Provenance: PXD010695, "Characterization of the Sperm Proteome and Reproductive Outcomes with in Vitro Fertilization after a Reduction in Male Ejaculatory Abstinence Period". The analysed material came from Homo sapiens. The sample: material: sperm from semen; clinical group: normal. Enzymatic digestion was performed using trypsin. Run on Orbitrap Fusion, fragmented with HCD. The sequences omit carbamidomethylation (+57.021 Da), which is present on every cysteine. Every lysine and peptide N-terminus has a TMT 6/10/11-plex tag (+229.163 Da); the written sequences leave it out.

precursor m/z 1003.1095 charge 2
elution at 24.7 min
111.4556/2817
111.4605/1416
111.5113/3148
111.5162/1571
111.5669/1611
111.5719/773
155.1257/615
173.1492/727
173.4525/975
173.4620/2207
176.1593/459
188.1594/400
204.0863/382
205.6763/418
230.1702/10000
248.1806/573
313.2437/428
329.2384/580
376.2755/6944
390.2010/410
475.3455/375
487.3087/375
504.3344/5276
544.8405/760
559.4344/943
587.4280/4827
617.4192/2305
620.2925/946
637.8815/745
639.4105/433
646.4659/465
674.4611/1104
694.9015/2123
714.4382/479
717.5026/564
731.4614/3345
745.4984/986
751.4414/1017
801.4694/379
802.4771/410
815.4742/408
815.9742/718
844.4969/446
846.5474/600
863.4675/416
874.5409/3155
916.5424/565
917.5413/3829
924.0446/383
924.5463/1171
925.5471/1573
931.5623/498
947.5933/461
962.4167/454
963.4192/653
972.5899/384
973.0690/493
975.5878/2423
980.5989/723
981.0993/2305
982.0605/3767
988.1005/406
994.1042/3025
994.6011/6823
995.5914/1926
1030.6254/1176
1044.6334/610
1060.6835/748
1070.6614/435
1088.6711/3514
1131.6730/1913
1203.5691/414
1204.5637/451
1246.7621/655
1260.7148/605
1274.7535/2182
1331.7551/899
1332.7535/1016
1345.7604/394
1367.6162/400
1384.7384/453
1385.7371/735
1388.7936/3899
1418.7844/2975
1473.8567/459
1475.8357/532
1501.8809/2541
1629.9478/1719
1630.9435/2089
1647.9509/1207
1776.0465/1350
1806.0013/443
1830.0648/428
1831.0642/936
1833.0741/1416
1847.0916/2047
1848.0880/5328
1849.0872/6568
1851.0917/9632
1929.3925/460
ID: KSAETLWNIQK
Probability: 99%
Mods: only the fixed ones
Bond coverage: 10 of 10
From protein: L-lactate dehydrogenase C chain (LDHC, P07864)
Position in protein: 318-328
Taxon: Homo sapiens
Order not fixed by the main ion series: none
Annotation: 230.1702 tag ion; 376.2755 y1; 487.3087 y2-NH3; 504.3344 y2; 544.8405 b6(2+); 559.4344 a1; 587.4280 b1; 617.4192 y3; 637.8815 b7(2+); 646.4659 a2; 674.4611 b2; 694.9015 b8(2+); 714.4382 y4-NH3; 717.5026 a3; 731.4614 y4; 745.4984 b3; 751.4414 b9(2+); 815.4742 b10(2+); 815.9742 b10(2+) M+1; 846.5474 a4; 874.5409 b4; 917.5413 y5; 947.5933 a5; 975.5878 b5; 994.1042 parent-H2O(2+); 994.6011 parent-NH3(2+); 1030.6254 y6; 1060.6835 a6; 1070.6614 b6-H2O; 1088.6711 b6; 1131.6730 y7; 1246.7621 a7; 1260.7148 y8; 1274.7535 b7; 1331.7551 y9; 1332.7535 y9 M+1; 1388.7936 b8; 1418.7844 y10; 1501.8809 b9; 1629.9478 b10; 1630.9435 b10 M+1